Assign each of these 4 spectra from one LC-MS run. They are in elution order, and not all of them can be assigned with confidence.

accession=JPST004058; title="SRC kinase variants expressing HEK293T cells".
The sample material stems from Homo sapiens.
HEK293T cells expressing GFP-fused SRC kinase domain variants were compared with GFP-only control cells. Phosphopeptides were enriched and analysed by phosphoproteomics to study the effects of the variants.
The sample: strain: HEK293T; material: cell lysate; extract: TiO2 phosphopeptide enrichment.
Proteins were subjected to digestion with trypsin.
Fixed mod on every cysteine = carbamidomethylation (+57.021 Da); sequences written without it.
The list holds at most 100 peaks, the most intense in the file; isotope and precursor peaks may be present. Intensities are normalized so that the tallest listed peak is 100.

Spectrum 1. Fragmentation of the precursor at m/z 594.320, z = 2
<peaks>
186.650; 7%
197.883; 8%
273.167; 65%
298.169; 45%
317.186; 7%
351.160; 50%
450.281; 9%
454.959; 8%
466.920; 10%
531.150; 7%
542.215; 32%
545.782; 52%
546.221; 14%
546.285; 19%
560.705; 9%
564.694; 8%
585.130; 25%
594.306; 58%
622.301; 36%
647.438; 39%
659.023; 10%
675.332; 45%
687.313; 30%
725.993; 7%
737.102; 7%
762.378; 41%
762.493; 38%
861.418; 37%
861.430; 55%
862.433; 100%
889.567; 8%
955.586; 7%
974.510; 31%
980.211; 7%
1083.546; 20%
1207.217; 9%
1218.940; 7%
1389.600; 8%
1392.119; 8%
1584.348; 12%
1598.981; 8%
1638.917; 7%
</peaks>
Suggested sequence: NVLVSEDNVAK
Confidence in the match: 0.85
Matched intensity: 17%; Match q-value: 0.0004; Taxon: Homo sapiens
Identified fragments: 675.332: y6; 762.378: y7; 861.430: y8; 974.510: y9

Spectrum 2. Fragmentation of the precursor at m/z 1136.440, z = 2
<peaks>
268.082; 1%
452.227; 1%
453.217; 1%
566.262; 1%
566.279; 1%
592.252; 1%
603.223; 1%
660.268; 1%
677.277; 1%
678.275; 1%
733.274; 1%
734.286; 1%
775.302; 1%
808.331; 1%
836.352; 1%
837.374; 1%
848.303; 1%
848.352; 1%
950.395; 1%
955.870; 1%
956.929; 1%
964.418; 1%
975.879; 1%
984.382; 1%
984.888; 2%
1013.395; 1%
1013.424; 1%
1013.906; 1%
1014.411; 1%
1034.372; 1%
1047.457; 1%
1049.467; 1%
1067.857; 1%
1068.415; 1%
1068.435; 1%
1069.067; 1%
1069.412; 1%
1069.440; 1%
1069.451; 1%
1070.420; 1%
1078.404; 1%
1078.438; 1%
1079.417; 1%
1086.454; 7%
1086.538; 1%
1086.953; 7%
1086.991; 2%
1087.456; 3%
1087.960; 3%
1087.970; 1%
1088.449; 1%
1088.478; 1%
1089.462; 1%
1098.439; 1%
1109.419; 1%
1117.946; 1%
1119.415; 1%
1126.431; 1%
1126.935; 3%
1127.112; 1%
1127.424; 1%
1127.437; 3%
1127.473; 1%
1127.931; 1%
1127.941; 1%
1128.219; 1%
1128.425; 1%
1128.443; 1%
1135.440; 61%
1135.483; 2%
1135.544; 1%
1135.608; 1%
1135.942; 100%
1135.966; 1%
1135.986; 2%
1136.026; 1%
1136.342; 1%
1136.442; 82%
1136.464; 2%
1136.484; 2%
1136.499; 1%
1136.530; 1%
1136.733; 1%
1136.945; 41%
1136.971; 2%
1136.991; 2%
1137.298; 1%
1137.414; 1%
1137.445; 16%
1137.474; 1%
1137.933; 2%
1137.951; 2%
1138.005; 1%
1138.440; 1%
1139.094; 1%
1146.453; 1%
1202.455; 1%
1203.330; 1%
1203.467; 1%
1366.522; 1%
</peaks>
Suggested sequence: not identified

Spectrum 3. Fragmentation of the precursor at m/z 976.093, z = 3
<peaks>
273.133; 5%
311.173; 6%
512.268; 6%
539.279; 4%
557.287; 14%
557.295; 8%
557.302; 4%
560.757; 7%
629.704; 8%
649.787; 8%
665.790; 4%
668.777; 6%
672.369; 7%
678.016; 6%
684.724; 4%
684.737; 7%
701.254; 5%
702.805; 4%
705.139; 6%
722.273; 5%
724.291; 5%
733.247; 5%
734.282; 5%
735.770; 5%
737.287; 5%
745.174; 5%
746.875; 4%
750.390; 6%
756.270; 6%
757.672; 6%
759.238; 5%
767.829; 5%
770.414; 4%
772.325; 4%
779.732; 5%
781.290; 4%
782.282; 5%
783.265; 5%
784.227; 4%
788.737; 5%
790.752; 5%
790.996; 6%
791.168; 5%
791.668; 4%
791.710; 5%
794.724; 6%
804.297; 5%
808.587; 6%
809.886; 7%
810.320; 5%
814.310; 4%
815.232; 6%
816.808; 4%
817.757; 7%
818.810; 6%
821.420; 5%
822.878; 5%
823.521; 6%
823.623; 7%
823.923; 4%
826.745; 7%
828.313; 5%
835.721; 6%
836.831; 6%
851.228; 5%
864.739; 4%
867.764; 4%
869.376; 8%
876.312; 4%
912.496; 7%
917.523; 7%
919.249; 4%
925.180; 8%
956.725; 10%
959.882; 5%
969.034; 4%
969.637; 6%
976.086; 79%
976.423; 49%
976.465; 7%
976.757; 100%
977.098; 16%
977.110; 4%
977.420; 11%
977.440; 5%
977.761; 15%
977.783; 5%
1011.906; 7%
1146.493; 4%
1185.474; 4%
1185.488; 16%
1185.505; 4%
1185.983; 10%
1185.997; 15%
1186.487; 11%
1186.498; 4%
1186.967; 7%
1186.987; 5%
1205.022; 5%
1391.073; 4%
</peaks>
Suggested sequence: no peptide assigned

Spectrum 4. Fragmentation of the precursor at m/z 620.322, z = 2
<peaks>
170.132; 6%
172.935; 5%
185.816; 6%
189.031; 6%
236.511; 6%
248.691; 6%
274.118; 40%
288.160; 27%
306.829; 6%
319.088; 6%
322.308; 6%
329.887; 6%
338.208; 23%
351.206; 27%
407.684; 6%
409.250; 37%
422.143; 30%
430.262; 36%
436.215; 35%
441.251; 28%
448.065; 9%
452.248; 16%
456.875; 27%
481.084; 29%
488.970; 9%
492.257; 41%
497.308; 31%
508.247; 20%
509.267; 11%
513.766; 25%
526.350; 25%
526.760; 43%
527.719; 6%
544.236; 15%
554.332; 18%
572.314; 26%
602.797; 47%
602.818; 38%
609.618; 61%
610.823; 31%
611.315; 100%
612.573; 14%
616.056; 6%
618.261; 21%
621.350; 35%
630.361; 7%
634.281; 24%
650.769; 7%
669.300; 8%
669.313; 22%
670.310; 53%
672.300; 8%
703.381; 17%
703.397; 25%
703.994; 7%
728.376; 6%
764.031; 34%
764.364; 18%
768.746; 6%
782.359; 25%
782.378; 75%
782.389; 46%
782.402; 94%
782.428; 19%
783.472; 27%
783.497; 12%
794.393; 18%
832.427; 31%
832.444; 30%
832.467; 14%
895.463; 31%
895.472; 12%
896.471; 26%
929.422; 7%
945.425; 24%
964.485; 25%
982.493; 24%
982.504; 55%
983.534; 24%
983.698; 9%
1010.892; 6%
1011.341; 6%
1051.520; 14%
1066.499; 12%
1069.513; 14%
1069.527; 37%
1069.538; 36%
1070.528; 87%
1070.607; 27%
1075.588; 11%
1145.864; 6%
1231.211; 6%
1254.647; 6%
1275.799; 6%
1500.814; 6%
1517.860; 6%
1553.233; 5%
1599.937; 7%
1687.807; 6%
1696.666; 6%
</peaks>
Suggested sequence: GLSSLLCNFTK
Confidence in the match: 0.95
Matched intensity: 16%; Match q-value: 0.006; Taxon: Homo sapiens
Identified fragments: 509.267: y4; 669.300: y5; 782.389: y6; 895.472: y7; 982.504: y8; 1069.538: y9; 964.485: y8-H2O; 1051.520: y9-H2O; 526.760: y9-NH3++; 611.315: parent-H2O++